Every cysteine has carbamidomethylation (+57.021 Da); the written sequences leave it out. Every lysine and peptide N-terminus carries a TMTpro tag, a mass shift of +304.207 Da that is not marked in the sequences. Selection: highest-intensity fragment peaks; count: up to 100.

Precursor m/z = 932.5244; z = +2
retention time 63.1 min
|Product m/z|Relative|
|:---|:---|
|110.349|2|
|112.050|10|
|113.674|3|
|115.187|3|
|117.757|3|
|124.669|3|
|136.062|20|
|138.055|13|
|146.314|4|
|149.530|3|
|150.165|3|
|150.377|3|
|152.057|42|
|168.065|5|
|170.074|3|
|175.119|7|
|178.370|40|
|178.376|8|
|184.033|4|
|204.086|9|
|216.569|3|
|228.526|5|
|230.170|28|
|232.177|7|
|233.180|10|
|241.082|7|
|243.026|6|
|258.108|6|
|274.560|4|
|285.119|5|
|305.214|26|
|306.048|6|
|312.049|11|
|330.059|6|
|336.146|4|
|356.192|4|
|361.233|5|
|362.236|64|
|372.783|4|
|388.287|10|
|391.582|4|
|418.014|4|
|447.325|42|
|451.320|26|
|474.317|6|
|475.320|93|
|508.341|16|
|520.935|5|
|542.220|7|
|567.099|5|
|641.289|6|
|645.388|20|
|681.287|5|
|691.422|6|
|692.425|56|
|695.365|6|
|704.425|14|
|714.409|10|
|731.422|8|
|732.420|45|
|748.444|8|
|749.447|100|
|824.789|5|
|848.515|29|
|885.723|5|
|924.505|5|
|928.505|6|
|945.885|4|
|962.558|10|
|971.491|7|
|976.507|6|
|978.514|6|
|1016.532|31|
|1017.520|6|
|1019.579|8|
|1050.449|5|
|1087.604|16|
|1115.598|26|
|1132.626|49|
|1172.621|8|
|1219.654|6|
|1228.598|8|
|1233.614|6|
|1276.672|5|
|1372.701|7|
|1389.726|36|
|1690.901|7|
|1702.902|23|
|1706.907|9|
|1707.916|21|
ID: GLP[+15.9949]GSP[+15.9949]GNVGPSGK
Conf.: high
Formula: C68[13C]14H136N18[15N]4O26 | Theoretical neutral mass: 1863.0347 Da | From protein: Collagen alpha-2(I) chain (Col1a2, Q01149) | Residues: 457-470 | Precursor neutral mass: 1863.034 Da | Stretches of unproven order: P11-S12
Assigned peaks: 451.320 -> y(1), 508.341 -> y(2), 692.425 -> y(4), 749.447 -> y(5), 848.515 -> y(6), 962.558 -> y(7), 1019.579 -> y(8), 1132.626 -> y(9), 1219.654 -> y(10), 1276.672 -> y(11), 1389.726 -> y(12), 695.365 -> y(12)(2+), 362.236 -> b(1), 475.320 -> b(2), 645.388 -> b(4), 732.420 -> b(5), 1016.532 -> b(8), 1115.598 -> b(9), 1172.621 -> b(10), 1372.701 -> y(12)-NH3, 714.409 -> b(5)-H2O, 447.325 -> a(2), 704.425 -> a(5), 1087.604 -> a(9), 258.108 -> int P[+15.9949]GS, 285.119 -> int P[+15.9949]GN, 542.220 -> int P[+15.9949]GSP[+15.9949]GN, 305.214 -> tag ion

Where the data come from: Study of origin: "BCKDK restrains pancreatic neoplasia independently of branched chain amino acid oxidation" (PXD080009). Species of origin: Mus musculus. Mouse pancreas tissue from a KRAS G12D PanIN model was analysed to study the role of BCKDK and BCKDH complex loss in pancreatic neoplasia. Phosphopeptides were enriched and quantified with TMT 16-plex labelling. Conditions of this sample: material: pancreas tissue; extract: phosphopeptide enrichment (Fe-NTA). Digestion enzyme: trypsin. Measured on Orbitrap Fusion Lumos (HCD).